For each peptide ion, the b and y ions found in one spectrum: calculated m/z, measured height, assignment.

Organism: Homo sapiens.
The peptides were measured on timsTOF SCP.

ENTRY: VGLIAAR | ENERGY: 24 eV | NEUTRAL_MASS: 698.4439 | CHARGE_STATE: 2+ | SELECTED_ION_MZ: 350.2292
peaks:
246.16|15 y2;317.19|15 y3;430.28|21 y4;543.36|22 y5;600.38|100 y6
$$$$

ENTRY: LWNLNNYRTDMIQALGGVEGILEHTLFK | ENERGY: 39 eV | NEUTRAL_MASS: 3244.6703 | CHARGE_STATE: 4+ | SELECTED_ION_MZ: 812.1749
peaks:
254.66|93 y4 2+;300.17|100 b2;414.21|65 b3;444.25|67 y7 2+;508.31|62 y4;529.31|75 y9 2+;593.83|62 y10 2+;645.37|49 y5;645.81|57 b10 2+;700.38|43 y13 2+;
756.92|73 y14 2+;774.41|25 y6;792.44|84 y15 2+;856.47|46 y16 2+;1057.60|49 y9
$$$$

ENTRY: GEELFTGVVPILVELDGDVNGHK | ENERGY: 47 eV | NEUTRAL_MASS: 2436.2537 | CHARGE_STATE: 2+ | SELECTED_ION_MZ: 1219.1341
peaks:
316.11|86 b3;455.24|8 y4;576.27|100 b5;726.35|42 y7;734.34|75 b7;833.40|36 b8;932.47|75 b9;1083.51|34 y10;1505.80|44 y14
$$$$

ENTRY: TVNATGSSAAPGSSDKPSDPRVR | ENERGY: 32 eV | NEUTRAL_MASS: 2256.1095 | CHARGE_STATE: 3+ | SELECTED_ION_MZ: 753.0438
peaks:
315.17|47 b3;386.20|88 b4;487.25|76 b5;527.34|54 y4;535.29|87 y9 2+;699.36|51 y13 2+;734.88|100 y14 2+;885.94|76 y18 2+;936.46|51 y19 2+;1029.00|45 y21 2+
$$$$

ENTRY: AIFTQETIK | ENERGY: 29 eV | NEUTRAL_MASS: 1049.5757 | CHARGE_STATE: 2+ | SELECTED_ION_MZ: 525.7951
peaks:
361.24|71 y3;490.29|38 y4;561.30|34 b5;618.35|62 y5;719.39|100 y6;791.39|22 b7;866.46|89 y7;979.55|47 y8
$$$$

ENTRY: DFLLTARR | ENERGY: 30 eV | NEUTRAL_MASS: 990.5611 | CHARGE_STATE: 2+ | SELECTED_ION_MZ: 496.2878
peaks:
263.10|100 b2;376.19|29 b3;402.26|25 y3;503.30|49 y4;590.32|30 b5;616.39|30 y5;729.47|17 y6;817.46|33 b7;876.54|33 y7
$$$$

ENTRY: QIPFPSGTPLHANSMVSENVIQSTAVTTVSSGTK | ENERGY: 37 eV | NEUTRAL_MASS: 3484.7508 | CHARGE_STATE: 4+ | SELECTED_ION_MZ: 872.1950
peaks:
242.15|56 b2;392.21|47 y4;479.25|37 y5;486.27|17 b4;569.80|27 y12 2+;578.31|67 y6;633.83|49 y13 2+;679.36|25 y7;690.37|91 y14 2+;780.41|48 y8;
839.42|54 b16 2+;861.45|100 y17 2+;879.48|46 y9;882.94|81 b17 2+;925.48|36 b9;947.46|64 b18 2+;950.52|49 y10;1004.48|58 b19 2+;1051.56|37 y11;1054.02|31 b20 2+;
1138.59|39 y12;1266.65|50 y13
$$$$